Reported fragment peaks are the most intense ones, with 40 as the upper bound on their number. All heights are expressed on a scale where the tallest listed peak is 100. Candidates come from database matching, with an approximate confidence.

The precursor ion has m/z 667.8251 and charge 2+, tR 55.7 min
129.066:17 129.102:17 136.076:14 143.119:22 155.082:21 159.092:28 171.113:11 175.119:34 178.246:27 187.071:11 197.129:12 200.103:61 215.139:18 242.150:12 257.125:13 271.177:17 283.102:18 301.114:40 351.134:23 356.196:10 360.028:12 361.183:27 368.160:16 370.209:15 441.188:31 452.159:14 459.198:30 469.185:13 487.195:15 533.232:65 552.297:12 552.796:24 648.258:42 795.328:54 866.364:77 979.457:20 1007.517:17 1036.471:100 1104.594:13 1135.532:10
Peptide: GAAVGLAFDGDADR [probable, 90%]
Mods: none
Theoretical neutral mass: 1333.6262 Da
Bond coverage: 10 of 13
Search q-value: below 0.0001
Precursor neutral mass: 1333.636 Da
Marked peaks:
ion	m/z
y1	175.119
y3	361.183
y5	533.232
y6	648.258
y7	795.328
y8	866.364
y9	979.457
y10	1036.471
y11	1135.532
b2	129.066
b3	200.103
b5	356.196
int. AV-CO	143.119
int. AV	171.113
int. DA	187.071
int. AAV	242.150

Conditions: The sample material stems from Moorella thermoacetica ATCC 39073. Sample conditions: strain: ATCC 39073. The proteins were cleaved with trypsin. Spectra were acquired by HCD fragmentation; the instrument was Orbitrap Fusion Lumos.